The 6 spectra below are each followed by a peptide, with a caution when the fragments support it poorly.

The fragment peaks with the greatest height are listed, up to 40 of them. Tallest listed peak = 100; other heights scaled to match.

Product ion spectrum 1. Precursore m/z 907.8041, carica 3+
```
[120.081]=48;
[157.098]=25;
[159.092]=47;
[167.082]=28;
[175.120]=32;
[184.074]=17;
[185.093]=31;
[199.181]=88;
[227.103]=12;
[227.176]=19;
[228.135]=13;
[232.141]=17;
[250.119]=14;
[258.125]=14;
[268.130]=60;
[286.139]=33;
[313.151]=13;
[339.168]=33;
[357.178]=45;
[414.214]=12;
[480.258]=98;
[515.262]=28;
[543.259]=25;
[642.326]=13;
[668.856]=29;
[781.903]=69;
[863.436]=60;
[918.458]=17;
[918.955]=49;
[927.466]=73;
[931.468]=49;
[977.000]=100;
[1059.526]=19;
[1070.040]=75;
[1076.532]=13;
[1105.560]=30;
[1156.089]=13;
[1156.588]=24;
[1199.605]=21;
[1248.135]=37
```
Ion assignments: y16++ = 977.000, y4 = 480.258, a2 = 199.181, y17++ = 1070.040, y15++ = 927.466, y13++ = 781.903, internal-PST-H2O = 268.130, y14++ = 863.436, y15-NH3++ = 918.955, F immonium = 120.081, W immonium = 159.092, internal-PSTA = 357.178, y21++ = 1248.135, internal-PST = 286.139, y1 = 175.120, internal-PS = 185.093, y18++ = 1105.560, y11++ = 668.856, internal-PS-H2O = 167.082, internal-PSTAW = 543.259, internal-PS-CO = 157.098, y19++ iso1 = 1156.588, y20++ = 1199.605, b2 = 227.176, y9-NH3 = 1059.526, y15-H2O++ = 918.458, internal-AW = 258.125, internal-PSTAWV = 642.326, internal-VQ = 228.135, y19++ = 1156.089, internal-WVQ = 414.214, internal-PE = 227.103
Proposed sequence: IIPSTAWVQYPELFPVREDFASR
Est. probability: 99%

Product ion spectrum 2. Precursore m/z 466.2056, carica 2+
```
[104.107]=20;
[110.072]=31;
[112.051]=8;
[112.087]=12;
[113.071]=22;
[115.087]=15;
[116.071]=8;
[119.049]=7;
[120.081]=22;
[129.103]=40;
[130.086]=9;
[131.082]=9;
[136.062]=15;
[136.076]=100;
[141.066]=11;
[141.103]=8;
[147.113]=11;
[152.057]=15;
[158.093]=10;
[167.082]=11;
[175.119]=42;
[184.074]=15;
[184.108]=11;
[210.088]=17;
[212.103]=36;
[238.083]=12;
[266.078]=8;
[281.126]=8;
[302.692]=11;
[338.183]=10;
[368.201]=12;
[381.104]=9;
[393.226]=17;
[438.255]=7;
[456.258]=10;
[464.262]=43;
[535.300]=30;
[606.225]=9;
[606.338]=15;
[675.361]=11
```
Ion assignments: y4 = 464.262, y1 = 175.119, y5 = 535.300, F immonium = 120.081, y3 = 393.226, y6 = 606.338, R-NH3 immonium = 112.087, y7-H3PO4 = 675.361, b2-H2O = 141.066, y7-H3PO4++ = 338.183, y1-NH3 = 158.093, a2 = 131.082
Proposed sequence: ASS(+79.97)AAAAFR
Est. probability: 75%
Lower-ranked matches: AS(+79.97)SAAAAFR 25%
The fragments leave the site open.

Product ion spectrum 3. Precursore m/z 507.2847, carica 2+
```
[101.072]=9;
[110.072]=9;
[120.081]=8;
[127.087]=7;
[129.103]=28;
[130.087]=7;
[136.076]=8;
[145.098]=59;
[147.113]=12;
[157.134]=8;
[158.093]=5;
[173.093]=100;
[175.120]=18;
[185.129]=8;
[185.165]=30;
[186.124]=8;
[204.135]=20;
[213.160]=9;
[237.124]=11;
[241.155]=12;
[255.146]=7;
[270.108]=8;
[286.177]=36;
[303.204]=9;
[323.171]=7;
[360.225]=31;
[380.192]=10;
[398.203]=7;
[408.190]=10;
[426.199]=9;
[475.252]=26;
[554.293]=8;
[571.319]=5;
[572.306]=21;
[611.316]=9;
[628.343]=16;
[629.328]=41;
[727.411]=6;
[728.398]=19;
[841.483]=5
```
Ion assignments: y1-H2O = 129.103, y1 = 147.113, y1-NH3 = 130.087
Proposed sequence: KDAAADVVPK
Est. probability: 60%
Lower-ranked matches: APSRNAGRGK 10%; something unlisted 30%
More than one peptide fits the precursor and some of the fragments.

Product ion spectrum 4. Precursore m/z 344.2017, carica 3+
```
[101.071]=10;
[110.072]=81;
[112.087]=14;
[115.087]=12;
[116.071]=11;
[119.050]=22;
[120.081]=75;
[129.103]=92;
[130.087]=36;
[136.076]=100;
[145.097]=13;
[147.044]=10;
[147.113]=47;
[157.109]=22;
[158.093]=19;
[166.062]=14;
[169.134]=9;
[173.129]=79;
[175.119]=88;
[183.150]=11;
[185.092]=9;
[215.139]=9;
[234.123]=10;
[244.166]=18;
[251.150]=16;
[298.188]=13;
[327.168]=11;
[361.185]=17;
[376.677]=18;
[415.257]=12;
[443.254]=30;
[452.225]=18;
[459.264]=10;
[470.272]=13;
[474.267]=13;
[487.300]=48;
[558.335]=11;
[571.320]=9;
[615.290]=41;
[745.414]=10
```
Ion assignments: y1 = 175.119, F immonium = 120.081, b3-NH3 = 443.254, b2++ = 157.109, y1-NH3 = 158.093, y3 = 361.185, R-NH3 immonium = 112.087, y4 = 474.267, y5 = 571.320
Proposed sequence: RRFPLADR
Est. probability: 99%

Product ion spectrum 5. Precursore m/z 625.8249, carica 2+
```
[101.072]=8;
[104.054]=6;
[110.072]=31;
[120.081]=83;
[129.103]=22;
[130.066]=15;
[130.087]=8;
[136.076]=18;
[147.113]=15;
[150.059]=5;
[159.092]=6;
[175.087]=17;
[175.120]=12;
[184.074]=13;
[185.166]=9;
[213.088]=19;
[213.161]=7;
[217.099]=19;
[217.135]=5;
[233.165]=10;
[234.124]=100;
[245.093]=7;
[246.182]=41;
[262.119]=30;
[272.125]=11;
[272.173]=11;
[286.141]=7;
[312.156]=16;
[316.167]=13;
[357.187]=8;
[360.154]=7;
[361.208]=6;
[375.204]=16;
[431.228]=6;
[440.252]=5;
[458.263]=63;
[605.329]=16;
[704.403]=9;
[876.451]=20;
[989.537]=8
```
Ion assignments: a2 = 234.124, F immonium = 120.081, y4 = 458.263, y2 = 246.182, b2 = 262.119, y1-H2O = 129.103, y8 = 876.451, internal-PD = 213.088, b3 = 375.204, y5 = 605.329, internal-PDV = 312.156, y1 = 147.113, internal-GDV = 272.125, y6 = 704.403, y9 = 989.537, y1-NH3 = 130.087, internal-FPD = 360.154, b2-NH3 = 245.093, internal-LGD = 286.141, y3 = 361.208, y4-H2O = 440.252
Proposed sequence: NFLGDVFPDVK
Est. probability: 99%

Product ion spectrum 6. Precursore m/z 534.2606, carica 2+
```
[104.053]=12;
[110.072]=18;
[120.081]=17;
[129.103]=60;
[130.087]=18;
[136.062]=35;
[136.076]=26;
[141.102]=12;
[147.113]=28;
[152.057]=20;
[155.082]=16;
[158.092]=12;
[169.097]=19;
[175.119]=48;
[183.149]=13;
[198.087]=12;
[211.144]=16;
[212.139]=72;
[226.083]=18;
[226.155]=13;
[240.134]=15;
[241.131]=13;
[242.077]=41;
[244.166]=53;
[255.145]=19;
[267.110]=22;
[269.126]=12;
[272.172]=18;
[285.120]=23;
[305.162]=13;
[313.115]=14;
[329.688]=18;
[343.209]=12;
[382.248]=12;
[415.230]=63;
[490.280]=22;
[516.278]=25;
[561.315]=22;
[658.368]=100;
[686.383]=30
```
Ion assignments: y4 = 415.230, y1-H2O = 129.103, y7 = 686.383, y1 = 147.113, y5 = 516.278, y1-NH3 = 130.087
Proposed sequence: TS(+79.97)LGITPGNK
Est. probability: 65%
Lower-ranked matches: T(+79.97)SLGITPGNK 25%
The fragments leave the site open.

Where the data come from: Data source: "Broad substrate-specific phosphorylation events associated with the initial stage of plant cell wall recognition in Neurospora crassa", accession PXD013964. The sample originates from Neurospora crassa. Peptides were generated by digestion with trypsin. MS used: Q Exactive.